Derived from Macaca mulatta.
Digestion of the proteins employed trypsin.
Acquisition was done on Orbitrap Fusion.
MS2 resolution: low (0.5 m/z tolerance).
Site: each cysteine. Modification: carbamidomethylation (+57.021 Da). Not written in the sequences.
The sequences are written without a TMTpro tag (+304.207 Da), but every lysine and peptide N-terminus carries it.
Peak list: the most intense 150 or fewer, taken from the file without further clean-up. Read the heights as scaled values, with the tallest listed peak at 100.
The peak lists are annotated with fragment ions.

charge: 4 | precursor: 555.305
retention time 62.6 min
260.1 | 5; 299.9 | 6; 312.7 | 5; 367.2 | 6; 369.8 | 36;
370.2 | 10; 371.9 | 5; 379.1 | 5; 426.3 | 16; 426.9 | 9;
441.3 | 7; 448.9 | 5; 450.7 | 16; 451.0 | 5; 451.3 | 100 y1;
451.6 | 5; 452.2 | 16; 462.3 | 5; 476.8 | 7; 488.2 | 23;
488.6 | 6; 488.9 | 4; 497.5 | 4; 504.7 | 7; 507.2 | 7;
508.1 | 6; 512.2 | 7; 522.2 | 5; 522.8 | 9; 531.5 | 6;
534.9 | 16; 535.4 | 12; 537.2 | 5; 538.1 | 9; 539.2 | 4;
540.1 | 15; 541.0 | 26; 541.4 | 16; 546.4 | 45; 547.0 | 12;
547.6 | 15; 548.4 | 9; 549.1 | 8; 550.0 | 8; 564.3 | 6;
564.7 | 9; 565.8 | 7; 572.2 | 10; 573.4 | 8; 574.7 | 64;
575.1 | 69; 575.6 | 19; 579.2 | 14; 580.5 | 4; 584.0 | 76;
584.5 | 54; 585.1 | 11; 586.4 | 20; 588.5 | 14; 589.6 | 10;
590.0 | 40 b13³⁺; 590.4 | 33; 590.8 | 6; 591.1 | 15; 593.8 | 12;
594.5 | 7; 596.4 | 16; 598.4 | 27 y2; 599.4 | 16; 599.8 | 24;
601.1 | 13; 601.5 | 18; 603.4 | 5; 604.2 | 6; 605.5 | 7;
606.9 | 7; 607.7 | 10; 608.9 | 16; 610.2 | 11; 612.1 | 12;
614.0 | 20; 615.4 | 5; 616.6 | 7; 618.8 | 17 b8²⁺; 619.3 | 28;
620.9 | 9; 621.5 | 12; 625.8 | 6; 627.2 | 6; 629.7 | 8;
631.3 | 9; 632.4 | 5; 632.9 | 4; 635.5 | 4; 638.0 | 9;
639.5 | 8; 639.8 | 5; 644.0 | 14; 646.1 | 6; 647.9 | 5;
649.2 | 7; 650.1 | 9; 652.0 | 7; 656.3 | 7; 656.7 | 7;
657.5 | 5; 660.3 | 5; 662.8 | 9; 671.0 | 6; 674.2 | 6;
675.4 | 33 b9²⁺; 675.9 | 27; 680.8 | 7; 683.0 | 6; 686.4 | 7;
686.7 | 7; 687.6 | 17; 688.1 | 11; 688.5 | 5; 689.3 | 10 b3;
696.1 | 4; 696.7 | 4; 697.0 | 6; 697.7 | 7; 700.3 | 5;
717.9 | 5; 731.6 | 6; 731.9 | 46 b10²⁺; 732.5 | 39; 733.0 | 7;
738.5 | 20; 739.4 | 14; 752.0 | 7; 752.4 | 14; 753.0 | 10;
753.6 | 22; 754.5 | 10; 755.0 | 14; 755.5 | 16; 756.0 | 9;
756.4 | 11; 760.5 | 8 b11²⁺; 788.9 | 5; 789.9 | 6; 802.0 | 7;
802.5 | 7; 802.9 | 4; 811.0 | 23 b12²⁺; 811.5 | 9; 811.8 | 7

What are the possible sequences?
#1 HSCPHPSEILGTFK (fairly confident)